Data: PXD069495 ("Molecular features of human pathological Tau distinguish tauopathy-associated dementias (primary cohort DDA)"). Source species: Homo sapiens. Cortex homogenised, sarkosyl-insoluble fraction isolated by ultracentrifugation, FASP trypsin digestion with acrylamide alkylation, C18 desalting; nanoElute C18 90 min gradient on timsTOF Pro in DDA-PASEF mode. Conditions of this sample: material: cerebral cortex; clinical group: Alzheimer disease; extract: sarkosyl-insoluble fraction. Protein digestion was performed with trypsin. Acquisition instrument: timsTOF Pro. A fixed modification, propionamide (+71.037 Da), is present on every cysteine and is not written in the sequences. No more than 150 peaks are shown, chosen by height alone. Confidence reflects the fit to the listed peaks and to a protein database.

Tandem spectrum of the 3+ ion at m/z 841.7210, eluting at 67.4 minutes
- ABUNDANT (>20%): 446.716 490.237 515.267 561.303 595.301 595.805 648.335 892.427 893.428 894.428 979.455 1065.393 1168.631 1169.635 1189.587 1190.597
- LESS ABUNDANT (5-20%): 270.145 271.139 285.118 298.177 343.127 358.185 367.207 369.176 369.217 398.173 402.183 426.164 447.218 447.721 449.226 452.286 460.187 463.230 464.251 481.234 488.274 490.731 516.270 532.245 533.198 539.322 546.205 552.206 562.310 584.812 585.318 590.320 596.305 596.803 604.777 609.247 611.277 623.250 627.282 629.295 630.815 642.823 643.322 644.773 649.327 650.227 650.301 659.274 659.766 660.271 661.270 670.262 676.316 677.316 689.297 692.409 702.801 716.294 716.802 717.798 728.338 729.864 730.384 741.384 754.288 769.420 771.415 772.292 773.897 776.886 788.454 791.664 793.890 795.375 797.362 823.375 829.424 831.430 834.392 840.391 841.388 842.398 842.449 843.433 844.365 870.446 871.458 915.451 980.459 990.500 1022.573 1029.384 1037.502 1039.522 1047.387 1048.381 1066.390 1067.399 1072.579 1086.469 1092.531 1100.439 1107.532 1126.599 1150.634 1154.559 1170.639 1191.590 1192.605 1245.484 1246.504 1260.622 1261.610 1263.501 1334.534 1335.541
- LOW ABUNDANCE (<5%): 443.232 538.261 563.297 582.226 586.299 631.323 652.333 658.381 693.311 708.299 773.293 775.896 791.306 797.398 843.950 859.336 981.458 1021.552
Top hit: YAYFN[Deamidated]GCSSPTAPLSPM[Oxidation]SPPGYK, 95%
Formula: C114H163N25O36S2; Monoisotopic mass: 2522.1134 Da; Intensity explained: 49%; Cleavages seen: 12 of 22; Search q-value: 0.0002; Source protein: Gap junction alpha-1 protein (GJA1, P17302); Protein positions: 265-287
Labelled peaks: 892.427 y8; 595.301 y11^2+; 893.428 y8 iso1; 979.455 y9; 1189.587 y11; 1190.597 y11 iso1; 1065.393 b9; 561.303 y5; 894.428 y8 iso2; 446.716 y8^2+; 648.335 y6; 490.237 y9^2+; 595.805 y11^2+ iso1; 398.173 b3; 298.177 internal PLS; 980.459 y9 iso1; 596.803 y11^2+ iso3; 596.305 y11^2+ iso2; 729.864 y14^2+; 1334.534 b12; 660.271 b5; 1245.484 b11-18; 1047.387 b9-18; 562.310 y5 iso1; 1191.590 y11 iso2; 1335.541 b12 iso1; 426.164 internal YFN[Deamidated]; 447.218 y8^2+ iso1; 629.295 internal PLSPM[Oxidation]S; 1092.531 y10; 270.145 internal PTA; 464.251 y4; 795.375 y7; 481.234 y9-18^2+; 630.815 y12^2+; 1066.390 b9 iso1; 661.270 b5 iso1; 369.217 internal APLS; 1263.501 b11; 1260.622 y12; 586.299 y11-18^2+; 981.458 y9 iso2; 538.261 y10-17^2+; 563.297 y11-64^2+